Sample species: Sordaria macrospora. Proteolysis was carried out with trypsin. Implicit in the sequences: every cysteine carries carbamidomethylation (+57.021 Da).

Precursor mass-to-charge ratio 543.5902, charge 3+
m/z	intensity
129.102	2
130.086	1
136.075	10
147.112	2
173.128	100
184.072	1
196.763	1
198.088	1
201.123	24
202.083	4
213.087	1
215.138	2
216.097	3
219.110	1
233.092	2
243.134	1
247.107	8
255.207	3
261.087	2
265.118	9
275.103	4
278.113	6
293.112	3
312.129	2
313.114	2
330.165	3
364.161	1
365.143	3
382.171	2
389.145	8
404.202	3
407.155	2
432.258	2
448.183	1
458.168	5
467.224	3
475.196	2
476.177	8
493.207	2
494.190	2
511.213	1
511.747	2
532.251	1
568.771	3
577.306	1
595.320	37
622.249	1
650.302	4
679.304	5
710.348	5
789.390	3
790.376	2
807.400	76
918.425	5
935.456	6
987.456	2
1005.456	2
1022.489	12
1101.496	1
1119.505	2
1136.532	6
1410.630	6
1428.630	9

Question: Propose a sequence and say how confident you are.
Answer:
* SLEYNSQPDYREK (prob. 99%)

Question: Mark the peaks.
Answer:
129.102: y1-H2O
130.086: y1-NH3
136.075: Imm-Y
147.112: y1
173.128: a2
184.072: int NS-H2O
198.088: int SQ-H2O
201.123: b2
202.083: int NS
213.087: int PD
215.138: int LE-CO
216.097: int SQ
243.134: int LE
265.118: int EY-CO
275.103: int EY-H2O
278.113: int YN
293.112: int EY
330.165: b3
365.143: int YNS
389.145: int EYN-H2O
404.202: y6++
407.155: int EYN
432.258: y3
493.207: int YNSQ
494.190: int EYNS
511.747: y8++
532.251: int PDYR
568.771: y9++
577.306: y4-H2O
595.320: y4
650.302: y10++
710.348: y5
789.390: y6-H2O
790.376: y6-NH3
807.400: y6
918.425: y7-NH3
935.456: y7
1005.456: y8-NH3
1022.489: y8
1119.505: y9-NH3
1136.532: y9
1410.630: y11-H2O
1428.630: y11

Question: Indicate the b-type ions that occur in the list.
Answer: b2 and b3.

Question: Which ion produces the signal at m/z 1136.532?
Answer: m/z 1136.532, ion y9, the last 9 residues (NSQPDYREK), charge 1+.

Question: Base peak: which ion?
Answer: The peak at m/z 173.128 is a2: the first 2 residues (SL), charge 1+, minus CO.